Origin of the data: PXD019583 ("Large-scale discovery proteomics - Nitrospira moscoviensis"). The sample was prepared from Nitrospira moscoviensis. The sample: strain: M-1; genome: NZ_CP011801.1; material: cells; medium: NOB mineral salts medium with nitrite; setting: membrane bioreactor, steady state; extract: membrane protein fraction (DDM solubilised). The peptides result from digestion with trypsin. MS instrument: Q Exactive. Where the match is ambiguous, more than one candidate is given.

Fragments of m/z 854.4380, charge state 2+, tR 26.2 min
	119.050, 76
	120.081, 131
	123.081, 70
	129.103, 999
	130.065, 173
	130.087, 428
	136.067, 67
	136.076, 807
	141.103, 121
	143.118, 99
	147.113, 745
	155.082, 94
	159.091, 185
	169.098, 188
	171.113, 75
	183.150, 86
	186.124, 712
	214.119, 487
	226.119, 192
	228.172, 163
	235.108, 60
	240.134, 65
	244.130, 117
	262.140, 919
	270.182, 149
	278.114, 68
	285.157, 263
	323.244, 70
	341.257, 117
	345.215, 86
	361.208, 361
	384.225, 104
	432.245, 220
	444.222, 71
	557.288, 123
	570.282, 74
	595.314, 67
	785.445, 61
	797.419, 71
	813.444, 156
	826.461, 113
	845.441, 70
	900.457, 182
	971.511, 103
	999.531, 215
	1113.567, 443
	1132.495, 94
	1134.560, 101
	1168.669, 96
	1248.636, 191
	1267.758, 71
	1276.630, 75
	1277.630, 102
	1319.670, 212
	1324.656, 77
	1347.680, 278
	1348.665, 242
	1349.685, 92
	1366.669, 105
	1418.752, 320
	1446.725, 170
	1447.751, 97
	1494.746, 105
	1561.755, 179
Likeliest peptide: NVAVMRAAWNYAVDK
Reliability: 0.99
Next best: nothing close
Elemental formula: C76H118N22O21S | Calculated mass: 1706.8563 Da | Bond coverage: 11 of 14 | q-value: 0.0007 | Source protein: 2-oxoglutarate:ferredoxin oxidoreductase, gamma subunit (forC, A0A0K2G856) | Taxon: Nitrospira moscoviensis | Neutral mass: 1706.861 Da | Residues the ladder does not order: M5-A8
Labelled peaks: 129.103 is y1-H2O, 130.087 is y1-NH3, 136.076 is Y immonium, 143.118 is int VA-CO, 147.113 is y1, 159.091 is W immonium, 171.113 is int VA, 186.124 is a2, 214.119 is b2, 235.108 is int YA, 244.130 is y2-H2O, 262.140 is y2, 270.182 is int VAV, 278.114 is int NY, 285.157 is b3, 361.208 is y3, 384.225 is b4, 432.245 is y4, 557.288 is b10^2, 595.314 is y5, 785.445 is a8, 797.419 is y14^2, 813.444 is b8, 845.441 is parent-H2O^2, 999.531 is b9, 1113.567 is b10, 1248.636 is a11, 1276.630 is b11, 1277.630 is b11 M+1, 1319.670 is a12, 1324.656 is y11, 1347.680 is b12, 1446.725 is b13, 1494.746 is y13, 1561.755 is b14